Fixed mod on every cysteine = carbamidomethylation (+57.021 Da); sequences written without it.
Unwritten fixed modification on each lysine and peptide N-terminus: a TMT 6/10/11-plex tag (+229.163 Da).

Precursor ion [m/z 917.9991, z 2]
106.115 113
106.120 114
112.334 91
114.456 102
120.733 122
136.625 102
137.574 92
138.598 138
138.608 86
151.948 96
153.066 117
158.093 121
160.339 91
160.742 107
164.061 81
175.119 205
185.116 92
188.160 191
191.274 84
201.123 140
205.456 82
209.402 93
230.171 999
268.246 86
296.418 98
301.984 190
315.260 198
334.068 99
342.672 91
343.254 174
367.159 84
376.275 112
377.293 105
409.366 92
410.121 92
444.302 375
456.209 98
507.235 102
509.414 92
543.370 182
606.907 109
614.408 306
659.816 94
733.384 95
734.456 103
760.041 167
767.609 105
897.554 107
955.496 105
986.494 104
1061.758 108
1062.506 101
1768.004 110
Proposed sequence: LTVALTSVNAENMSR
Chance of being right: 0.90
Theoretical neutral mass: 1833.9821 Da; Precursor mass error: +0.8 ppm; Matched intensity: 38%; Cleavages seen: 6 of 14; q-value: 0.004; Organism: Drosophila melanogaster; Measured neutral mass: 1833.984 Da; Stretches of unproven order: L5-E11, N12-S14
Ions assigned: 175.119 (y1); 507.235 (y4); 343.254 (b1); 444.302 (b2); 543.370 (b3); 614.408 (b4); 158.093 (y1-NH3); 897.554 (b7-H2O); 315.260 (a1); 230.171 (whole tag)

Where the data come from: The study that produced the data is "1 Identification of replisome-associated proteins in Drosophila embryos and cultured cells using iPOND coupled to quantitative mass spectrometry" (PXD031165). The sample material stems from Drosophila melanogaster. Conditions of this sample: material: whole embryos; time: 3-5 h after egg laying (post-MZT); extract: iPOND streptavidin pull-down of EdU-labelled nascent chromatin; multiplexed conditions: EdU pulse and thymidine chase replicates. Enzyme used for proteolysis: trypsin. Fragmentation mode: HCD.